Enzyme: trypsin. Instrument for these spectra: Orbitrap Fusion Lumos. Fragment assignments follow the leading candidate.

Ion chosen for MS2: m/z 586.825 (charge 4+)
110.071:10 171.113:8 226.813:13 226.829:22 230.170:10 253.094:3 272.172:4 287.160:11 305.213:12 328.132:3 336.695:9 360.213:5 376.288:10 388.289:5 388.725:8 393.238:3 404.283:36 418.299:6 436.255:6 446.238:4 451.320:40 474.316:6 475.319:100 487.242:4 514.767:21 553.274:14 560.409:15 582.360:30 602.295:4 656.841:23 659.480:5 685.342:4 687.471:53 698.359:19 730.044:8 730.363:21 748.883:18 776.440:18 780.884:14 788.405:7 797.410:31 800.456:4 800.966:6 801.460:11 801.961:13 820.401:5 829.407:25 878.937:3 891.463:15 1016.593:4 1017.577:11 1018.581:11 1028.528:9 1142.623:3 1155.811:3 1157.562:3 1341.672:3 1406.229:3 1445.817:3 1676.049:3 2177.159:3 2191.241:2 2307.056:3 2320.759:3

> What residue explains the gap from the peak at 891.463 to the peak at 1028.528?
A residue mass of 137.059, that of histidine (H), matches the observed gap of 137.065.

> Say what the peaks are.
[(451.320, "y1 +K[TMTpro]"), (582.360, "y2 +M"), (360.213, "y3^2+ +H"), (776.440, "y4 +G"), (388.725, "y4^2+"), (891.463, "y5 +D"), (446.238, "y5^2+"), (1028.528, "y6 +H"), (514.767, "y6^2+"), (656.841, "y9^2+ +GNL"), (730.363, "y10^2+ +M[Oxidation]"), (487.242, "y10^3+"), (780.884, "y11^2+ +T"), (829.407, "y12^2+ +P"), (553.274, "y12^3+"), (878.937, "y13^2+ +V"), (404.283, "b1 +[TMTpro]-V"), (475.319, "b2 +A"), (687.471, "b4 +LV"), (698.359, "y10-CH4SO^2+"), (748.883, "y11-CH4SO^2+"), (797.410, "y12-CH4SO^2+"), (820.401, "y12-H2O^2+"), (376.288, "a1"), (560.409, "a3"), (659.480, "a4"), (253.094, "HD internal"), (110.071, "imm. H"), (305.213, "tag ion")]

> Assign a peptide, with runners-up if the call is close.
[TMTpro]-VALVPTM[Oxidation]GNLHDGHMK[TMTpro]
Estimated confidence: 0.99

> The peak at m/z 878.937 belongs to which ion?
m/z 878.937 represents y13^2+, namely the last 13 residues (VPTMGNLHDGHMK), charge 2+.

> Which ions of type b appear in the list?
b1, b2 and b4.

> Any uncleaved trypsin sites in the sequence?
Zero missed sites.